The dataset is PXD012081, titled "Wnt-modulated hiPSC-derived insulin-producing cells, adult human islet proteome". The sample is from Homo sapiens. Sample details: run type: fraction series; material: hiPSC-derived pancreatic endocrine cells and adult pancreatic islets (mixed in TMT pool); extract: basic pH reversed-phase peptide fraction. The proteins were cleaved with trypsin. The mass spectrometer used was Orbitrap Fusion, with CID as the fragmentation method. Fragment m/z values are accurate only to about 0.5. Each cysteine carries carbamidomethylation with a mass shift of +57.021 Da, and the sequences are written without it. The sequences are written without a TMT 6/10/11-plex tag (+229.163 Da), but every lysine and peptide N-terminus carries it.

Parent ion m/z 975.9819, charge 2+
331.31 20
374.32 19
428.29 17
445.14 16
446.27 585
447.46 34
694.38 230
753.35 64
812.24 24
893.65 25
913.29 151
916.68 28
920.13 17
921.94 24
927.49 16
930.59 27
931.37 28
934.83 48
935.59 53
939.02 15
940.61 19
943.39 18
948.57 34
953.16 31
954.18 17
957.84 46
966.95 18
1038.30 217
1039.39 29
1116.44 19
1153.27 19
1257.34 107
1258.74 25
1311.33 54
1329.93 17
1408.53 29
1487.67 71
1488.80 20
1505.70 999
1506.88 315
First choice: TDPPSADAGTDYVGISR (highly likely)
Modified residues: only the fixed ones
Elemental formula: C80[13C]4H132N21[15N]O31
Precursor error: -2.1 ppm
Bonds covered: 5 of 16
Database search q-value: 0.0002
Protein match: FRAS1-related extracellular matrix protein 2 (FREM2, Q5SZK8)
Protein positions: 2050-2066
Protein's organism: Homo sapiens
Order not shown by the fragments: T1-D2, S5-D7, A8-D11, Y12-R17
Peak labels:
y(15)+	1505.70
b(2)+	446.27
y(15)+ isotope	1506.88
y(6)+	694.38
y(10)+	1038.30
b(7)+	913.29
b(11)+	1257.34
y(15)-H2O+	1487.67
y(15)++	753.35
y(13)+	1311.33
b(2)+ isotope	447.46
y(10)+ isotope	1039.39
y(14)+	1408.53
y(15)-H2O+ isotope	1488.80